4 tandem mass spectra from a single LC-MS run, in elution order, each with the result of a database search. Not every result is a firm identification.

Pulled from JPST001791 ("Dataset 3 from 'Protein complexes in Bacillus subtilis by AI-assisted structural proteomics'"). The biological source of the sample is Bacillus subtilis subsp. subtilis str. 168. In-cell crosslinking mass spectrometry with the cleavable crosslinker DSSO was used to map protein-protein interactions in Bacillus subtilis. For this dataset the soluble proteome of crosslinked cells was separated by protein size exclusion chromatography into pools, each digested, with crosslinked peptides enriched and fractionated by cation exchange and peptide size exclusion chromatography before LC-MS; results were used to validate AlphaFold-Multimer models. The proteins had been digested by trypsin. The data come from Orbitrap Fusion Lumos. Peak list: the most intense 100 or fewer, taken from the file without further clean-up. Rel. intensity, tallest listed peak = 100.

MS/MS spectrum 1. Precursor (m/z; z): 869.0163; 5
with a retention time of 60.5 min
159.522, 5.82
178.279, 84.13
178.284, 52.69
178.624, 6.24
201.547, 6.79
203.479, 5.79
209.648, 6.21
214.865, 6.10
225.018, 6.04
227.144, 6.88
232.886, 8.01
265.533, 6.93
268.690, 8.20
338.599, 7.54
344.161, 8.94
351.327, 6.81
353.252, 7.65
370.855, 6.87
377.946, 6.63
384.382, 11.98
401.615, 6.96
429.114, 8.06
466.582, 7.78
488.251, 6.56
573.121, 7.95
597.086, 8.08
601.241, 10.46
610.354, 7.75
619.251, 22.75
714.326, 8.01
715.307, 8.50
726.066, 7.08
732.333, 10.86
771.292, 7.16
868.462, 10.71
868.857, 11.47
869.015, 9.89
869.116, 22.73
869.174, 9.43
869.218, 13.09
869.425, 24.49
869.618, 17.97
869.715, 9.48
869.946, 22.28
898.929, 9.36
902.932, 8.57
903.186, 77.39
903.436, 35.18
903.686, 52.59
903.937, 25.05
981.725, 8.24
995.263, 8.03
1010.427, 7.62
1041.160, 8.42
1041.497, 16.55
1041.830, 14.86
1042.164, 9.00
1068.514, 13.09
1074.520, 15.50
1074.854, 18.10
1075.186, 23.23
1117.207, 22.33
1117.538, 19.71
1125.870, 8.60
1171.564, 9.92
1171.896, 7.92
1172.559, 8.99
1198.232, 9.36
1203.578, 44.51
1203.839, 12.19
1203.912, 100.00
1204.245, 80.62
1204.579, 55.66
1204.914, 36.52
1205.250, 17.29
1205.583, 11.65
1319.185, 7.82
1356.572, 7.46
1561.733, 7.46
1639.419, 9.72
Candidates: no peptide assigned

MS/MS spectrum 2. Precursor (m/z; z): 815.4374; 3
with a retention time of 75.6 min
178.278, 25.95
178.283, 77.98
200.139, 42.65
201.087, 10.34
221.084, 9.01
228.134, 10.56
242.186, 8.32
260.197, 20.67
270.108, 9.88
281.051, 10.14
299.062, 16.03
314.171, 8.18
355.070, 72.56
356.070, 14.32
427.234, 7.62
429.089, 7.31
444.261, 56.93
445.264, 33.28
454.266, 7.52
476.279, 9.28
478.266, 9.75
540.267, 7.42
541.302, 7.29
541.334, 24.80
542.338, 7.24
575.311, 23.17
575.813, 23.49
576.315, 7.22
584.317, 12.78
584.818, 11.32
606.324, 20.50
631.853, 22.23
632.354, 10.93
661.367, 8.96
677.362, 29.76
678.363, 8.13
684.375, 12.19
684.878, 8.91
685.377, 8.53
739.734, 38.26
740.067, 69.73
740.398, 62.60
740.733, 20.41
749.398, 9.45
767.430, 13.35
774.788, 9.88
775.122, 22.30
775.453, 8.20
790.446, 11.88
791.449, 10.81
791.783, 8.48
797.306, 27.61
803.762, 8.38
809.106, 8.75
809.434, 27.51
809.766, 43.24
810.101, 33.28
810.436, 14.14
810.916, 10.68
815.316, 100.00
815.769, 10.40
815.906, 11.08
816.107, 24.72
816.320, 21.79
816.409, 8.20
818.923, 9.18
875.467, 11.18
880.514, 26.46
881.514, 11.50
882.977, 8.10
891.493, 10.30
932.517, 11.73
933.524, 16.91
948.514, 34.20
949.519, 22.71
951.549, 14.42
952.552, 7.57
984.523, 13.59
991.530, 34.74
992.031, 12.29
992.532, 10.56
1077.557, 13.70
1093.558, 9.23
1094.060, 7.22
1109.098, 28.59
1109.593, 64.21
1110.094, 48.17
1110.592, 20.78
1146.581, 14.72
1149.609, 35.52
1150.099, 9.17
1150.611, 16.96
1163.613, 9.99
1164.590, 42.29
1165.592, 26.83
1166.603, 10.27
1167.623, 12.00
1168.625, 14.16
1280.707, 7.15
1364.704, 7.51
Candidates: not identified

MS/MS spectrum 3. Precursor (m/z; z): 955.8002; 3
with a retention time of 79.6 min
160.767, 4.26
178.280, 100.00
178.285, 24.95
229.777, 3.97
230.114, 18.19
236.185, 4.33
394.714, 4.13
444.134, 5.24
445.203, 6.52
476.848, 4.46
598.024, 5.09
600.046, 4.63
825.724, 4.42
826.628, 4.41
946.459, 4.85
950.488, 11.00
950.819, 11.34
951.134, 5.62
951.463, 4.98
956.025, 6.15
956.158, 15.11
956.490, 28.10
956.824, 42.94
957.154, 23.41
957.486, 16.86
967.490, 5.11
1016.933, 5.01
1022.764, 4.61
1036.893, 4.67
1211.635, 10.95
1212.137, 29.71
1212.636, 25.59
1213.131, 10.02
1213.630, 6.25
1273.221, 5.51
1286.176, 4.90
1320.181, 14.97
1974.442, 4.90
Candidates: no peptide assigned

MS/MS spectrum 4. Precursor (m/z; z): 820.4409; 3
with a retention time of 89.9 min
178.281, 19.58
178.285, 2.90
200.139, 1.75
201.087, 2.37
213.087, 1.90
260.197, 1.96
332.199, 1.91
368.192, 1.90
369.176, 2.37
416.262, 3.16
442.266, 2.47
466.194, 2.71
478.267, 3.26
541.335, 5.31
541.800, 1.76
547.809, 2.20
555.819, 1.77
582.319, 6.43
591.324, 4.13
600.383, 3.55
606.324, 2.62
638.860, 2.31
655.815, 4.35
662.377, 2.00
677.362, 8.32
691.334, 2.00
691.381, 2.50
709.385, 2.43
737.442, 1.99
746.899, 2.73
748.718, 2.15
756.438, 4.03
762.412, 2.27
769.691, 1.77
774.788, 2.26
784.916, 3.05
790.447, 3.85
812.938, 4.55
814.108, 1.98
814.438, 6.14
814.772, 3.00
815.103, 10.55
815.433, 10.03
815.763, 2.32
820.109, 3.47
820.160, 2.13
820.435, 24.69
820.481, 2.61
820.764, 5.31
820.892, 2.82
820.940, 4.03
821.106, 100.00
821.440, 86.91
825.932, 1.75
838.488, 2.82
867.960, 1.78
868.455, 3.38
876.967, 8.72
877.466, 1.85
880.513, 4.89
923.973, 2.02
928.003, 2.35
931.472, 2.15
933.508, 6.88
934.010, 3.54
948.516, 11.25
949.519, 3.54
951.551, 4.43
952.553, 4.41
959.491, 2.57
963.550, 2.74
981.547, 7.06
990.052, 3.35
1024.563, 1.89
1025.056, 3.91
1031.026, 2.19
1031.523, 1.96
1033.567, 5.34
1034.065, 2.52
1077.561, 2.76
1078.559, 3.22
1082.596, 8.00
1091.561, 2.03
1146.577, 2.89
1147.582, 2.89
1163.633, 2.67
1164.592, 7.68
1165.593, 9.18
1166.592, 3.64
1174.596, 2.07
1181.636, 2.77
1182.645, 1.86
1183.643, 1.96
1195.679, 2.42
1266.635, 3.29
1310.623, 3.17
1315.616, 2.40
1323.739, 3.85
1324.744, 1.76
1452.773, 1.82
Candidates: not identified